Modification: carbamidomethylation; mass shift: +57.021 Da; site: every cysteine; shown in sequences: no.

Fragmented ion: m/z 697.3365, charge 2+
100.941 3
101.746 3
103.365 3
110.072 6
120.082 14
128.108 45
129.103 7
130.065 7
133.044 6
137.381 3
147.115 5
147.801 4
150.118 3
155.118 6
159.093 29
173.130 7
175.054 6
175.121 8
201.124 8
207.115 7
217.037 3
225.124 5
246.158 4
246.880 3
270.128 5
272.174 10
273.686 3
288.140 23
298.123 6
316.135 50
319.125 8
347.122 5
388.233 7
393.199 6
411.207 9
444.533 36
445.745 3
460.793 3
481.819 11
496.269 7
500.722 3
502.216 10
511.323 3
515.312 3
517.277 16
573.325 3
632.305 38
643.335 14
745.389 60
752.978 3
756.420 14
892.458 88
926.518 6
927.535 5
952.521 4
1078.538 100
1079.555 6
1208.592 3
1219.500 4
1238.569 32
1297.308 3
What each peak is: 175.121 y1; 246.158 y2; 388.233 y4; 517.277 y5; 632.305 y6; 745.389 y7; 892.458 y8; 1078.538 y9; 1238.569 y10; 316.135 b2; 502.216 b3; 298.123 b2-H2O; 128.108 a1; 288.140 a2; 319.125 int. CW-CO; 347.122 int. CW; 120.082 immonium F; 133.044 immonium C(cam); 159.093 immonium W
Call: [Acetyl]-LCWFLDEAAAR, probability 99%
Formula: C63H92N16O18S | Calculated monoisotopic mass: 1392.6496 Da | Mass error: +6.3 ppm | Explained intensity: 68% | Precursor neutral mass: 1392.658 Da

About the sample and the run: Organism of origin: Homo sapiens. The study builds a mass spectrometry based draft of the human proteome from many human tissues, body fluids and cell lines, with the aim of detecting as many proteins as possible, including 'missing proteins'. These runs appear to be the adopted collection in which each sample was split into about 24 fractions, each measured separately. Proteins were digested with trypsin. Fragmentation | HCD.